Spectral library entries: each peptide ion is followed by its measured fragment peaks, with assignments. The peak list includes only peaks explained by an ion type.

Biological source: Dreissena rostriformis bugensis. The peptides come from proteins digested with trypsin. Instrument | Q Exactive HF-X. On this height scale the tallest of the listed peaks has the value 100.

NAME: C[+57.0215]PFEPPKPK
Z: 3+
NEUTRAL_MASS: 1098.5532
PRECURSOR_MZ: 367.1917
mz;Height;label
102.055;22;imm. E
120.081;96;imm. F
129.102;100;y1-H2O+
130.087;28;y1-NH3+
133.043;42;a1+
147.113;36;y1+
226.155;58;y2-H2O+
227.138;5;y2-NH3+
240.080;6;b2-H2O+
244.165;84;y2+
258.090;5;b2+
283.687;29;y5++
313.847;15;y8+++
323.208;35;PPK internal
339.203;5;y6-H2O++
372.259;11;y3+
374.170;16;PFE internal
387.148;13;b3-H2O+
405.159;48;b3+
469.311;36;y4+
506.207;5;a4+
516.190;12;b4-H2O+
534.201;20;b4+
566.366;79;y5+
677.395;11;y6-H2O+
695.411;6;y6+
842.476;9;y7+
$$$$
How sure: 99%

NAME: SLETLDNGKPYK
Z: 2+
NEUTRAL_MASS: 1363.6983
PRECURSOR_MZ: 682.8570
mz;Height;label
102.055;12;imm. E
129.102;54;y1-H2O+
130.086;11;y1-NH3+
136.076;25;imm. Y
147.113;23;y1+
173.129;100;a2+
201.124;54;b2+
300.167;5;NGK internal
310.176;9;y2+
407.229;38;y3+
413.201;10;b4-H2O+
431.212;6;b4+
518.278;5;y9++
582.797;7;y10++
706.384;12;y6+
804.392;5;y7-NH3+
821.417;31;y7+
934.502;16;y8+
1035.546;28;y9+
1146.571;8;y10-H2O+
1164.596;22;y10+
$$$$
How sure: 99%